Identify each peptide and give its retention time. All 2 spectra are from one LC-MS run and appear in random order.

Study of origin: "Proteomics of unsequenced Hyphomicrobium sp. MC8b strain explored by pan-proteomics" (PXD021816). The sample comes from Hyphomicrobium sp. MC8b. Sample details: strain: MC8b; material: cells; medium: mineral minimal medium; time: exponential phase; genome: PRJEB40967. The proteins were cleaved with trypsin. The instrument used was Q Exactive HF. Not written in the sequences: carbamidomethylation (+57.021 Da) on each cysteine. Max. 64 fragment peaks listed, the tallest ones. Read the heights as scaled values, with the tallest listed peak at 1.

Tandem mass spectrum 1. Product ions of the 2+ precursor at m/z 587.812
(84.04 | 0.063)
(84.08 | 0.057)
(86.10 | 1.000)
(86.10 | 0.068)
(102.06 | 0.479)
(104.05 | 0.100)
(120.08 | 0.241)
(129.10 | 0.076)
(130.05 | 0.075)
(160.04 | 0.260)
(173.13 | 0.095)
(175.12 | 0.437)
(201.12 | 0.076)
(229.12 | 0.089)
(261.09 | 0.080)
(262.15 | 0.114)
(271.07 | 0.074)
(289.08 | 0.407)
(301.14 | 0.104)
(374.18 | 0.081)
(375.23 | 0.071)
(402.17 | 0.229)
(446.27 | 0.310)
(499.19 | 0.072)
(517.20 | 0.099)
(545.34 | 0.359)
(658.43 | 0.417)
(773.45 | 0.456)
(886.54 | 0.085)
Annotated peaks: 175.12: y1, 262.15: y2, 446.27: y4, 545.34: y5, 658.43: y6, 773.45: y7, 886.54: y8, 160.04: b1, 289.08: b2, 402.17: b3, 517.20: b4, 271.07: b2-18, 499.19: b4-18, 261.09: a2, 374.18: a3, 173.13: internal LS-28, 201.12: internal LS, 229.12: internal LD, 84.04: imm E-18, 86.10: imm L/I, 102.06: imm E, 104.05: imm M
Matches:
* [+27.9949]-MELDIVALSR (0.90)
RT (min): 87.9

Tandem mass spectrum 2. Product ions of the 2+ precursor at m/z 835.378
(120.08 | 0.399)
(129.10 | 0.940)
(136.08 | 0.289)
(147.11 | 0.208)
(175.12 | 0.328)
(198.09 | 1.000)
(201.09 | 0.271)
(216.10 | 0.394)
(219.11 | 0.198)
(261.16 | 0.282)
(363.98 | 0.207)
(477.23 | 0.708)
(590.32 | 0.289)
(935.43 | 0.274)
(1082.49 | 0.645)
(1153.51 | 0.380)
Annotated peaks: 147.11: y1, 261.16: y2, 477.23: y4, 590.32: y5, 935.43: y8, 1082.49: y9, 1153.51: y10, 216.10: b3, 129.10: y1-18, 198.09: b3-18, 201.09: internal AE, 219.11: internal AF, 120.08: imm F
Matches:
* GSAAETAFCNALTN[+0.9840]NK (0.90)
* GSAAETAFCNALTNN[+0.9840]K (0.10)
RT (min): 56.8